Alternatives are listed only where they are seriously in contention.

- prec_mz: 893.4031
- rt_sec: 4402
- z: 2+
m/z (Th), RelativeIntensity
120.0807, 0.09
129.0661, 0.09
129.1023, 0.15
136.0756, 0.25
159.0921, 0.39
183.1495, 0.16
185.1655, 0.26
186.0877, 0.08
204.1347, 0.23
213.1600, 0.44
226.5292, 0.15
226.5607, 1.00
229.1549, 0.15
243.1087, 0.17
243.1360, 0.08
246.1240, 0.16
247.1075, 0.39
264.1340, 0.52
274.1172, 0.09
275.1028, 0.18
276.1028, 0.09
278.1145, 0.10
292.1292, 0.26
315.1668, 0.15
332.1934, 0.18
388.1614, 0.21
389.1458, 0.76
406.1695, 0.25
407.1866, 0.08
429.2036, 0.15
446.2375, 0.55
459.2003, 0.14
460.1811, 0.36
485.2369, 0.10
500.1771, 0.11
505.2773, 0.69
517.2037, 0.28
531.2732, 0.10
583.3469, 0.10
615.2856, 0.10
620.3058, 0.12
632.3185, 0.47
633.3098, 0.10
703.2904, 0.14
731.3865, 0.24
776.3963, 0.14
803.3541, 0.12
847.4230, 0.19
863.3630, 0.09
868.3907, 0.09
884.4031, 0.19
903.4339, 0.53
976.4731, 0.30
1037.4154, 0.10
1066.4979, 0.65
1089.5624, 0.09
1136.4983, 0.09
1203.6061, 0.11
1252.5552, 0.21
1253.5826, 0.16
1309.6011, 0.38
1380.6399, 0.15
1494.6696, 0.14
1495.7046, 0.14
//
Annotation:
* 204.1347 = y2 +GK
* 332.1934 = y3 +Q
* 446.2375 = y4 +N
* 632.3185 = y5 +W
* 731.3865 = y6 +V
* 903.4339 = y8 +GD
* 1066.4979 = y9 +Y
* 1309.6011 = y11 +GW
* 1380.6399 = y12 +A
* 1494.6696 = y13 +N
* 292.1292 = b2 +QY
* 406.1695 = b3 +N
* 129.1023 = y1-H2O
* 315.1668 = y3-NH3
* 615.2856 = y5-NH3
* 274.1172 = b2-H2O
* 275.1028 = b2-NH3
* 388.1614 = b3-H2O
* 389.1458 = b3-NH3
* 459.2003 = b4-H2O
* 460.1811 = b4-NH3
* 517.2037 = b5-NH3
* 703.2904 = b6-NH3
* 1037.4154 = b9-H2O
* 264.1340 = a2
* 884.4031 = p-H2O(2+)
* 129.0661 = internal-AG
* 186.0877 = internal-NA
* 243.1087 = internal-NQ
* 278.1145 = internal-YN
* 136.0756 = Y immonium
* 159.0921 = W immonium
Match: QYNAGWYGDVWNQGK 99%
Modified residues: none
Elemental formula: C82H108N22O24
Theoretical neutral mass: 1784.7907 Da
Error: +0.5 ppm
Bonds covered: 10 of 14
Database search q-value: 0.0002
Protein match: ABC transporter substrate-binding protein (CBS1_01965, A0ABX5QQA2)
Position in protein: 236-250
Organism: Fervidobacterium changbaicum
Observed mass: 1784.792 Da
Residues whose order the peaks leave open: Q1-Y2, G5-W6, G8-D9, G14-K15

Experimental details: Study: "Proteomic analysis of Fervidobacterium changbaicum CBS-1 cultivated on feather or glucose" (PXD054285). Organism of origin: Fervidobacterium changbaicum. Conditions of this sample: strain: CBS-1; genome: CP026721. Enzymatic digestion was performed using trypsin. Measurements were performed with Orbitrap Exploris 480 as the instrument.